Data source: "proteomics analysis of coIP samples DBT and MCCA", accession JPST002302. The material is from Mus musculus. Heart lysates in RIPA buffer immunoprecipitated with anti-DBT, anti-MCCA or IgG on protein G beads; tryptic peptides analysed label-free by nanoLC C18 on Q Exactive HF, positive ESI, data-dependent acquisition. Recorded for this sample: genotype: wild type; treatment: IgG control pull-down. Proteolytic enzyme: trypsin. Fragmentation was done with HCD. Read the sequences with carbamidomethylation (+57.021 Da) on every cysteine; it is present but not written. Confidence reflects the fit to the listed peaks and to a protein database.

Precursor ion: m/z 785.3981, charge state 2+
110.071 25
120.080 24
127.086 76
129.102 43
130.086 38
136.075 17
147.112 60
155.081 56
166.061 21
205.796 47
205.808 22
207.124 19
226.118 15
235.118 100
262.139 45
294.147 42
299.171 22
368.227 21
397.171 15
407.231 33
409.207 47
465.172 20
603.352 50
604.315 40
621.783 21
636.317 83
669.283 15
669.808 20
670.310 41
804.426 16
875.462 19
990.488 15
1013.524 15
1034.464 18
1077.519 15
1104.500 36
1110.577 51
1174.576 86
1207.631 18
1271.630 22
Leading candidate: AGIGPPSDASNPVLM[Oxidation]K
Certainty: 99%
Elemental formula: C67H112N18O23S
Monoisotopic mass: 1568.7868 Da
Explained intensity: 49%
Bonds covered: 10 of 15
Protein's organism: Mus musculus
Observed mass: 1568.782 Da
Order taken from the database: A1-G4, S10-N11, P12-V13
Explained peaks:
1174.576	y11
636.317	y12 2+
147.112	y1
1110.577	y11-CH4SO
603.352	y5
129.102	y1-H2O
294.147	y2
604.315	y12-CH4SO 2+
130.086	y1-NH3
407.231	y3
1271.630	y12
299.171	b4
875.462	y8
1207.631	y12-CH4SO
804.426	y7
990.488	y9
397.171	internal PPSD
1077.519	y10
1013.524	y10-CH4SO